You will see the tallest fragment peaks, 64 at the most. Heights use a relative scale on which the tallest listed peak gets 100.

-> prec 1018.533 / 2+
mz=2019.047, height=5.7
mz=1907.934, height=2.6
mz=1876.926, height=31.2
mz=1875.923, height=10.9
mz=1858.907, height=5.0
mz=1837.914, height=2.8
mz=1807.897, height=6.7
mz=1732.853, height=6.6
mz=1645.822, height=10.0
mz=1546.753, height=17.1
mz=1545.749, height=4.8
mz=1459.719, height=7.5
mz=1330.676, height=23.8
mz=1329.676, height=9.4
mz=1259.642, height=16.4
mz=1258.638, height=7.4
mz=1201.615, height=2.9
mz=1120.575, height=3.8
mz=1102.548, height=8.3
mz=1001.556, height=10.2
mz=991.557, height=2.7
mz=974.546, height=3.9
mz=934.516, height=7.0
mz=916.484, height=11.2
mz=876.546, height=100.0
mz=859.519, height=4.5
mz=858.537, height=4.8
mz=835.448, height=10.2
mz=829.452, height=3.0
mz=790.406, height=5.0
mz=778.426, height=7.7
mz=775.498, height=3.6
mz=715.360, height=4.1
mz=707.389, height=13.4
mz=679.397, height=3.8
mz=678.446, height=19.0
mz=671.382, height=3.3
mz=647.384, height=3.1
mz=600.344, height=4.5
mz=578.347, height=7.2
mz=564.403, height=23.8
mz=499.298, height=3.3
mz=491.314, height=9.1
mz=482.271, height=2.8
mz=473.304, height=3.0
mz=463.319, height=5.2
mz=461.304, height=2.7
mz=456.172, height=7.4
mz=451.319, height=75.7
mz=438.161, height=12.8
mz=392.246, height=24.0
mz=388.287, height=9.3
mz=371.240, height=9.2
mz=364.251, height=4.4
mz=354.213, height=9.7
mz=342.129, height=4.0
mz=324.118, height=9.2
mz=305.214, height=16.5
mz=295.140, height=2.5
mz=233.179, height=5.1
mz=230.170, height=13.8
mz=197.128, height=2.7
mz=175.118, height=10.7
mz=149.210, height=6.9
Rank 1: (+304.21)-SVSEAGVGESSAATQPVR
Certainty: 99%
Modifications: a TMTpro tag on the N-terminus; Monoisotopic mass: 2035.0507 Da; Protein: Myomesin-3 (Myom3, A2ABU4); Position in protein: 677-694; Neutral mass: 2035.051 Da; Order taken from the database: G8-E9, S11-A12, P16-V17
Marked peaks: 175.12 (y1) | 305.21 (intact tag) | 354.21 (y3-NH3) | 364.25 (a1) | 371.24 (y3) | 392.25 (b1) | 463.32 (a2) | 473.30 (b2-H2O) | 482.27 (y4-NH3) | 491.31 (b2) | 499.30 (y4) | 578.35 (b3) | 600.34 (y5) | 671.38 (y6) | 679.40 (a4) | 707.39 (b4) | 778.43 (b5) | 829.45 (y8) | 835.45 (b6) | 916.48 (y9) | 934.52 (b7) | 1102.55 (y11) | 1120.58 (b9) | 1201.62 (y12) | 1258.64 (y13) | 1329.68 (y14) | 1545.75 (y16)

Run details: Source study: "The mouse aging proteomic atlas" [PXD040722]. Sampled organism(s): Mus musculus. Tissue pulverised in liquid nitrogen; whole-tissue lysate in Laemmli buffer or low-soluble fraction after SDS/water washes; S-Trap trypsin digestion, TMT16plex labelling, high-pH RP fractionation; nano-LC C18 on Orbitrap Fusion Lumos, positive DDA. Conditions of this sample: strain: C57BL/6J; genotype: wild type; mixed in run: ages 6, 15, 24 and 30 months. The digesting enzyme was trypsin. The spectra were recorded on Orbitrap Fusion Lumos.